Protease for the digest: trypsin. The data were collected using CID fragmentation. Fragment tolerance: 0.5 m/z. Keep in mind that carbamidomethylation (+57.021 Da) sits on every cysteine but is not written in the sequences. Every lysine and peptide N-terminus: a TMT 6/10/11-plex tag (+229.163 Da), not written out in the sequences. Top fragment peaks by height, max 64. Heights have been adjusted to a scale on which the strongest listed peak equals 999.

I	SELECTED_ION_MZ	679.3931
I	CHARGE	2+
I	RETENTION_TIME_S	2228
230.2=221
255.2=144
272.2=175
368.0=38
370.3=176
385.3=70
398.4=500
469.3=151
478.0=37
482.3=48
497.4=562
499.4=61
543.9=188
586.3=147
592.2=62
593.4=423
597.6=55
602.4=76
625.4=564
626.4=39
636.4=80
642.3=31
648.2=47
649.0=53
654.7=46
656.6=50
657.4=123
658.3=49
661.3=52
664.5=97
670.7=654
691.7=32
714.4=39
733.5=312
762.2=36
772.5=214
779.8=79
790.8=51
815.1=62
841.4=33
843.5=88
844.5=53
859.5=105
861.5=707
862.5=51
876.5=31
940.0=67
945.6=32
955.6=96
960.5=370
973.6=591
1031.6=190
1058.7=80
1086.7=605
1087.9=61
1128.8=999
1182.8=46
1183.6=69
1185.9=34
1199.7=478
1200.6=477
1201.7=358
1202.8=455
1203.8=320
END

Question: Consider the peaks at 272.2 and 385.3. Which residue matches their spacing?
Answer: Observed 113.1, residue mass 113.1, matched to leucine or isoleucine (L/I).

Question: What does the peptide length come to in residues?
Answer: Peptide length = 10 residues.

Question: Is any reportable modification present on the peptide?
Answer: No, there is none to report.

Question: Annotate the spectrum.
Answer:
  272.2 y2
  385.3 y3
  499.4 y4
  586.3 y5
  733.5 y6
  861.5 y7
  960.5 y8
  1031.6 y9
  398.4 b2
  497.4 b3
  625.4 b4
  772.5 b5
  859.5 b6
  973.6 b7
  1086.7 b8
  1183.6 b9
  255.2 y2-NH3
  482.3 y4-NH3
  843.5 y7-H2O
  955.6 b7-H2O
  370.3 a2
  469.3 a3
  597.6 a4
  945.6 a7
  1058.7 a8
  670.7 prec-H2O(2+)
  626.4 b4 isotope
  862.5 y7 isotope
  1087.9 b8 isotope

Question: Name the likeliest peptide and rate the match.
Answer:
1. PAVQFSNLPR 99%

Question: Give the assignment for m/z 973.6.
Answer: At m/z 973.6 the ion is b7, which denotes the first 7 residues (PAVQFSN), charge 1+.

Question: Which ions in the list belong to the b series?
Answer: b2, b3, b4, b5, b6, b7, b8 and b9.

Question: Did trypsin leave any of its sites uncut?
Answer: No missed cleavages.

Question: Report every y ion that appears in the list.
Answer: y2, y3, y4, y5, y6, y7, y8 and y9.